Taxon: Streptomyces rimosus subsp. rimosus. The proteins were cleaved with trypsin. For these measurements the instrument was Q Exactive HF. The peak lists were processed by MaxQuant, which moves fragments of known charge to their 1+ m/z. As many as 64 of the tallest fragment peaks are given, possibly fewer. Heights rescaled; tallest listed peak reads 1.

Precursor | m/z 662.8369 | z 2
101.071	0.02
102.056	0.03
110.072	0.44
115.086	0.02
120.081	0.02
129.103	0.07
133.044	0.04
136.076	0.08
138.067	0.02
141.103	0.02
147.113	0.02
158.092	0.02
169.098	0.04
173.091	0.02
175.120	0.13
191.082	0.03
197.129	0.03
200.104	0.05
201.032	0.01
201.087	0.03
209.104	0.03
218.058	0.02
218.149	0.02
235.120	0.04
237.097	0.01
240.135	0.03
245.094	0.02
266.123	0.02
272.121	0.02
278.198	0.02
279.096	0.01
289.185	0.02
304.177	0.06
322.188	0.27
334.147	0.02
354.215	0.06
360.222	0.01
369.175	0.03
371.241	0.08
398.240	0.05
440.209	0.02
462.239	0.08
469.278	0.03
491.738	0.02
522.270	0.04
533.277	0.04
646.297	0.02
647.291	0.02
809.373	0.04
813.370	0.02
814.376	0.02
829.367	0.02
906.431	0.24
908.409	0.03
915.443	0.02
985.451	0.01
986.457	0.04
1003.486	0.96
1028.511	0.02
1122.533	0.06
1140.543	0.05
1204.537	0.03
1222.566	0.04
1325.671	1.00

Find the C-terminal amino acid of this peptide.
R (arginine).

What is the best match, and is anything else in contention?
IAHPPSAEAFER, very strong

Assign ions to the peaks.
y(1) = 175.120, y(4) = 522.270, y(7) = 809.373, y(8) = 906.431, y(9) = 1003.486, y(10) = 1140.543, b(3) = 322.188, y(1)-NH3 = 158.092, y(9)-NH3 = 986.457, y(10)-H2O = 1122.533, b(3)-H2O = 304.177, int AE-CO = 173.091, int AE = 201.087, int AH = 209.104, int HP = 235.120, imm. E = 102.056, imm. H = 110.072, imm. F = 120.081

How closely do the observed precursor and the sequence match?
Theoretical m/z = 662.8359, thus error = +1.6 ppm.